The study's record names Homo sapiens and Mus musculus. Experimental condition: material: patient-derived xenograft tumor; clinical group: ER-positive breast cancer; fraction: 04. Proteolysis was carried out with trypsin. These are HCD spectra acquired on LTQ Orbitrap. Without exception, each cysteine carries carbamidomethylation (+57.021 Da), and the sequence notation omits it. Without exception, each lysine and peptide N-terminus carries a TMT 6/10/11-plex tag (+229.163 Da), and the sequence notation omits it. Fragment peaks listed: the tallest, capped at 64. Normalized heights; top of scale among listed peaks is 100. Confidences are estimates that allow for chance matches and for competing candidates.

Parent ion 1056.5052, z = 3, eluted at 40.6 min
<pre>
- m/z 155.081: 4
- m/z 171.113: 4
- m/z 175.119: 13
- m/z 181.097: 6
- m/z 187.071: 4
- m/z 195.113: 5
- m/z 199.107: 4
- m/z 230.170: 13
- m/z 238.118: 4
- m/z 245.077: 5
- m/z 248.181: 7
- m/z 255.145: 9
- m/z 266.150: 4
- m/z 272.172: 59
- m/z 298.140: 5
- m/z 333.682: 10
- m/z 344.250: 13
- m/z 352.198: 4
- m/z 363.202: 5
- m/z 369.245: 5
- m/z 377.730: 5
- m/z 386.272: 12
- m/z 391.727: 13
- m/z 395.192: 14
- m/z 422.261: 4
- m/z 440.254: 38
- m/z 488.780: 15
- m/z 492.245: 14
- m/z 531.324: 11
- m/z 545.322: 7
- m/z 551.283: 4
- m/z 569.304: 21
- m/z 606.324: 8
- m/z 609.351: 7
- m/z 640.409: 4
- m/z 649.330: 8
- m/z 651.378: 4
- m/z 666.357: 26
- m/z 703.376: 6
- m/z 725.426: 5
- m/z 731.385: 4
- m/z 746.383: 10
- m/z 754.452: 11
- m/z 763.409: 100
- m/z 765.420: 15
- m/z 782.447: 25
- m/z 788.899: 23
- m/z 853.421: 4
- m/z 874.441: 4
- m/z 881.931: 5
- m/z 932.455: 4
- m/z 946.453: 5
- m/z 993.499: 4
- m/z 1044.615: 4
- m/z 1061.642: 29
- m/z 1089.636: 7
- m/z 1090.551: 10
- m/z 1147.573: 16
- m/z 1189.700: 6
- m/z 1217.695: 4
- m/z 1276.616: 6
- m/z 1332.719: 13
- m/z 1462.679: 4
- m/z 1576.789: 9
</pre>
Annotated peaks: 175.12 y1; 272.17 y2; 569.30 y5; 666.36 y6; 333.68 y6(2+); 763.41 y7; 993.50 y9; 1090.55 y10; 1147.57 y11; 1276.62 y12; 1462.68 y14; 386.27 b1; 725.43 b6; 782.45 b7; 391.73 b7(2+); 440.25 b8(2+); 488.78 b9(2+); 1089.64 b10; 545.32 b10(2+); 1217.70 b11; 609.35 b11(2+); 1332.72 b12; 731.39 b13(2+); 1576.79 b14; 788.90 b14(2+); 853.42 b15(2+); 881.93 b16(2+); 946.45 b17(2+); 255.15 y2-NH3; 649.33 y6-NH3; 746.38 y7-NH3; 874.44 y8-H2O; 651.38 b5-NH3; 765.42 b7-NH3; 754.45 a7; 1061.64 a10; 1189.70 a11; 155.08 internal-PG; 171.11 internal-PT-CO; 181.10 internal-PT-H2O; 187.07 internal-EG; 195.11 internal-PP; 199.11 internal-PT; 245.08 internal-DE; 266.15 internal-PPA; 298.14 internal-PAE; 363.20 internal-PPPA; 395.19 internal-PPAE; 492.25 internal-PPPAE; 551.28 internal-PPIQD; 230.17 whole tag
Sequences that fit: {"RPGGAGGPPIQDEDEGEEGPTEPPPAEPR": 0.99}
PTMs: only the fixed ones
Chemical formula: C131[13C]4H208N37[15N]O50
Error: -2.2 ppm
Share of listed intensity explained: 89%
Protein's organism: Homo sapiens
Neutral mass: 3166.494 Da
Order taken from the database: P2-G6, T21-E22, P25-E27